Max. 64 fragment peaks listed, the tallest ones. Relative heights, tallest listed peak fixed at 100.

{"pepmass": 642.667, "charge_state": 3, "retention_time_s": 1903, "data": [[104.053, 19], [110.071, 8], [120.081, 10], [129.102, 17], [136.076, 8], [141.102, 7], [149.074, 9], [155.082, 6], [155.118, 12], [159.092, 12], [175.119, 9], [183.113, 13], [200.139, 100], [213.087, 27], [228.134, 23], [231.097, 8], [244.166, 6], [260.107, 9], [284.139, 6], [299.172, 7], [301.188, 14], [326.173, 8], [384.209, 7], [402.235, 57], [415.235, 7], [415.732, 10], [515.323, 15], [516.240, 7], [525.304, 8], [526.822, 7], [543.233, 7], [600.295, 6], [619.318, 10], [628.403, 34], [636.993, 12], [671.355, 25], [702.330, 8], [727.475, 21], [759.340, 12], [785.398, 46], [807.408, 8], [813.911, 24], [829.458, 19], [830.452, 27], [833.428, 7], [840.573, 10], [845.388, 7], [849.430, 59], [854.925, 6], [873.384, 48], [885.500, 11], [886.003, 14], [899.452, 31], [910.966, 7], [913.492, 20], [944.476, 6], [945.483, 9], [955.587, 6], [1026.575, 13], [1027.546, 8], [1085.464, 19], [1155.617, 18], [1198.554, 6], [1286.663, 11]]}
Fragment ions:
- imm. F, 120.08
- imm. Y, 136.08
- y1, 175.12
- y6++, 402.24
- y8++, 525.30
- precursor-NH3+++, 636.99
- y13++, 807.41
- y15++, 899.45
Candidate: KPSNYATDVFRPLFDR [0.90]
Modified residues: none
Formula: C88H132N24O25
Calculated monoisotopic mass: 1924.9795 Da
Intensity explained: 14%
Protein's organism: Akkermansia muciniphila
Order not fixed by the main ion series: P2-S3, N4-D8, V9-F10, R11-D15

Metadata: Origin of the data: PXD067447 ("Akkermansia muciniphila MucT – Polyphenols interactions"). Sample species: Akkermansia muciniphila ATCC BAA-835. Experimental condition: strain: MucT (ATCC BAA-835); material: cells; medium: basal medium; treatment: vehicle control; time: 21 h. Digestion protease: trypsin. Fragmentation by HCD; spectra measured on Orbitrap Exploris 480.